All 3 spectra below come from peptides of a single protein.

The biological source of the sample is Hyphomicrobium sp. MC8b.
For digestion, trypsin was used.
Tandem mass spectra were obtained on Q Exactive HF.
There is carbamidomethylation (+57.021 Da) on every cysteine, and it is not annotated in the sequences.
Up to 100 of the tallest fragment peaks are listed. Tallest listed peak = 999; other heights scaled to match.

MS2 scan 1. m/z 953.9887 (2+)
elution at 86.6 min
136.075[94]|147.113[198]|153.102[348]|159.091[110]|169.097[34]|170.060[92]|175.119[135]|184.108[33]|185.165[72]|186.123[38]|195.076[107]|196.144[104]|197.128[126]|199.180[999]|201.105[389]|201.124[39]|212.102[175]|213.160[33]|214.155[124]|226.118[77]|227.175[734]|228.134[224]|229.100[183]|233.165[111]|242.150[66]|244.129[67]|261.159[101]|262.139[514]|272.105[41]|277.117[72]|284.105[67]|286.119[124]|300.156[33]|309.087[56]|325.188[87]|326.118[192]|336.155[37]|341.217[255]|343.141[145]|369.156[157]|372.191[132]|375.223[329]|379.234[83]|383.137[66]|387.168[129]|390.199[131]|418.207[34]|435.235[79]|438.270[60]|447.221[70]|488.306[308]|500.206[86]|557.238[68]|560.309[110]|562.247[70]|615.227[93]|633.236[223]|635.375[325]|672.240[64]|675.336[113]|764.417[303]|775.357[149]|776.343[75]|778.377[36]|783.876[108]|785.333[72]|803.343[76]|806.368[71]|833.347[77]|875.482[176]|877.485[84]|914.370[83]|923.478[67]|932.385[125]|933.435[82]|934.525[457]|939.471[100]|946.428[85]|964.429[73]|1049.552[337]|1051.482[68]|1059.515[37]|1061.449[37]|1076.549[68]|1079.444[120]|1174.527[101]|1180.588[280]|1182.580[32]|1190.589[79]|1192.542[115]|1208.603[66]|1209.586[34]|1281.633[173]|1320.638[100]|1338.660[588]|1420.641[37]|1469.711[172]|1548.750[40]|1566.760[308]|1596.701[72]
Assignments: 147.113 [y1 +K], 262.139 [y2 +D], 375.223 [y3 +I], 488.306 [y4 +L], 635.375 [y5 +F], 764.417 [y6 +E], 934.525 [y8 +GI], 1049.552 [y9 +D], 1180.588 [y10 +M], 1281.633 [y11 +T], 1338.660 [y12 +G], 1469.711 [y13 +M], 1566.760 [y14 +P], 783.876 [y14^2], 227.175 [b2 +IL], 341.217 [b3 +N], 438.270 [b4 +P], 244.129 [y2-H2O], 1320.638 [y12-H2O], 1548.750 [y14-H2O], 199.180 [a2], 184.108 [int(NP-CO)], 201.105 [int(PM-CO)], 212.102 [int(NP)], 228.134 [int(LN)], 229.100 [int(PM)], 233.165 [int(FL-CO)], 261.159 [int(FL)], 277.117 [int(EF)], 286.119 [int(PMG)], 300.156 [int(GIE)], 325.188 [int(LNP)], 343.141 [int(NPM)], 372.191 [int(IEF-H2O)], 387.168 [int(PMGT)], 390.199 [int(IEF)], 447.221 [int(GIEF)], 633.236 [int(PMGTMD)]
Matches: {"ILNPMGTMDGIEFLIDK": "near certain"}

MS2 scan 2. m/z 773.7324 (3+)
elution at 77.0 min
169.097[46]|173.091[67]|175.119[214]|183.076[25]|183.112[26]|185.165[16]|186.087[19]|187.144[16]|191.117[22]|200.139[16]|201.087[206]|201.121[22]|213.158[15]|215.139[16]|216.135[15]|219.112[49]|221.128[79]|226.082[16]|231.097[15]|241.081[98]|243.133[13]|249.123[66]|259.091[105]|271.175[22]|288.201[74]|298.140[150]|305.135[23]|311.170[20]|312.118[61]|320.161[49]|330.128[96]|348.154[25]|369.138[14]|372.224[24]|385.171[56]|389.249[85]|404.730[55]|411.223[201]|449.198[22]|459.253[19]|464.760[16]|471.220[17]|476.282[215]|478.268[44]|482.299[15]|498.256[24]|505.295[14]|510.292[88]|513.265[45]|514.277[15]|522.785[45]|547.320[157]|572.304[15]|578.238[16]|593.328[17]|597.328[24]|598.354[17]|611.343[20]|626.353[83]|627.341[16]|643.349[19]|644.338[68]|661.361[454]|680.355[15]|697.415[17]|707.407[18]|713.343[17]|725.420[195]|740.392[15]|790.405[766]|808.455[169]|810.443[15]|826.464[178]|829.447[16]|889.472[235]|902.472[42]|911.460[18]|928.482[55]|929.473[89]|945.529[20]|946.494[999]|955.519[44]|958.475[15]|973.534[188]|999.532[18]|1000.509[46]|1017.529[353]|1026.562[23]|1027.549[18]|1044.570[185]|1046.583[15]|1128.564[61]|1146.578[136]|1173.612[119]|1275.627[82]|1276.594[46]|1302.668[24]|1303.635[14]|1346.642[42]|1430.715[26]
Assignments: 175.119 [y1 +R], 288.201 [y2 +L], 389.249 [y3 +T], 476.282 [y4 +S], 547.320 [y5 +A], 661.361 [y6 +N], 790.405 [y7 +E], 889.472 [y8 +V], 946.494 [y9 +G], 1017.529 [y10 +A], 1146.578 [y11 +E], 1275.627 [y12 +E], 1346.642 [y13 +A], 216.135 [b2 +KS], 513.265 [b5 +PAE], 626.353 [b6 +L], 725.420 [b7 +V], 826.464 [b8 +T], 973.534 [b9 +F], 1044.570 [b10 +A], 522.785 [b10^2], 1173.612 [b11 +E], 1302.668 [b12 +E], 1430.715 [b14 +AG], 271.175 [y2-NH3], 372.224 [y3-NH3], 459.253 [y4-NH3], 643.349 [y6-H2O], 644.338 [y6-NH3], 928.482 [y9-H2O], 929.473 [y9-NH3], 1000.509 [y10-NH3], 1128.564 [y11-H2O], 707.407 [b7-H2O], 808.455 [b8-H2O], 404.730 [b8-H2O^2], 955.519 [b9-H2O], 478.268 [b9-H2O^2], 1026.562 [b10-H2O], 1027.549 [b10-NH3], 514.277 [b10-NH3^2], 598.354 [a6], 169.097 [int(PA)], 173.091 [int(AE-CO)], 183.076 [int(AE-H2O)], 183.112 [int(VT-H2O)], 185.165 [int(LV-CO)], 186.087 [int(NA)], 187.144 [int(TL-CO)], 191.117 [int(FA-CO)], 201.087 [int(AE)], 201.121 [int(VT)], 213.158 [int(LV)], 215.139 [int(TL)], 219.112 [int(FA)], 221.128 [int(TF-CO)], 231.097 [int(EE-CO)], 241.081 [int(EE-H2O)], 243.133 [int(EL)], 249.123 [int(TF)], 259.091 [int(EE)], 298.140 [int(PAE)], 312.118 [int(AEE-H2O)], 320.161 [int(TFA)], 330.128 [int(AEE)], 348.154 [int(FAE)], 385.171 [int(SPAE)], 411.223 [int(PAEL)], 510.292 [int(PAELV)], 611.343 [int(PAELVT)]
Matches: {"KSPAELVTFAEEAGVENASTLR": "near certain"}

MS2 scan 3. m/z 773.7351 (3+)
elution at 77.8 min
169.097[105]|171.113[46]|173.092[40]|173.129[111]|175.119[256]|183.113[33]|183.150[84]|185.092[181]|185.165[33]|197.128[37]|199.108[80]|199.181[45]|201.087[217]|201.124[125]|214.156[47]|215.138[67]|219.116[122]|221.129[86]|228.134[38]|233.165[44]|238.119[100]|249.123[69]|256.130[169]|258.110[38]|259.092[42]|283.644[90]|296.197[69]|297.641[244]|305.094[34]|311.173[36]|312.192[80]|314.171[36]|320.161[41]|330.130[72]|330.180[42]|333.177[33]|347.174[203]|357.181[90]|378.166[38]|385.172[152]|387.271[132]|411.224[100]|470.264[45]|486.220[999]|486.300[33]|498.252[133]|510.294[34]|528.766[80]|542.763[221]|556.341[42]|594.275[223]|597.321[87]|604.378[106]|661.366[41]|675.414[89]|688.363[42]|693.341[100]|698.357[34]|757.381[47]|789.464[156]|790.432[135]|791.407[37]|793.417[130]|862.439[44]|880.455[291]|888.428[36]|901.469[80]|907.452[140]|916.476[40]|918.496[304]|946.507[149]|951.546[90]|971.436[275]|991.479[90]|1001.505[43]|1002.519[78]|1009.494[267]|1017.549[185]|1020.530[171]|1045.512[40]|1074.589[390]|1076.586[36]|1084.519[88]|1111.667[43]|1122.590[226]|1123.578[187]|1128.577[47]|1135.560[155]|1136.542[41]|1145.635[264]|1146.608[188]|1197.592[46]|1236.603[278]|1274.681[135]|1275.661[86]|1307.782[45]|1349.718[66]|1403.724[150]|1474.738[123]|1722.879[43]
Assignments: 604.378 [y5], 675.414 [y6 +A], 789.464 [y7 +N], 918.496 [y8 +E], 1017.549 [y9 +V], 1074.589 [y10 +G], 1145.635 [y11 +A], 1274.681 [y12 +E], 1403.724 [y13 +E], 1474.738 [y14 +A], 1722.879 [y16 +TF], 185.092 [b2 +SP], 256.130 [b3 +A], 385.172 [b4 +E], 498.252 [b5 +L], 597.321 [b6 +V], 916.476 [b9 +TFA], 1045.512 [b10 +E], 901.469 [y8-NH3], 693.341 [y13-H2O^2], 238.119 [b3-H2O], 228.134 [a3], 470.264 [a5], 258.110 [int(EAG)], 314.171 [int(AEL)], 320.161 [int(TFA)], 330.130 [int(AEE)], 411.224 [int(PAEL)], 510.294 [int(PAELV)]
Matches: {"SPAELVTFAEEAGVENASTLRK": "near certain"}

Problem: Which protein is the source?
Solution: Transcription termination factor Rho (rho, A0A1I7NSF4, Hyphomicrobium facile).

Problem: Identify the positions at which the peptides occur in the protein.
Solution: KSPAELVTFAEEAGVENASTLR (12-33), SPAELVTFAEEAGVENASTLRK (13-34), ILNPMGTMDGIEFLIDK (389-405).

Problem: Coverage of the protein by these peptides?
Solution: Of the 421 residues in the protein, the peptides cover 40, or 10%.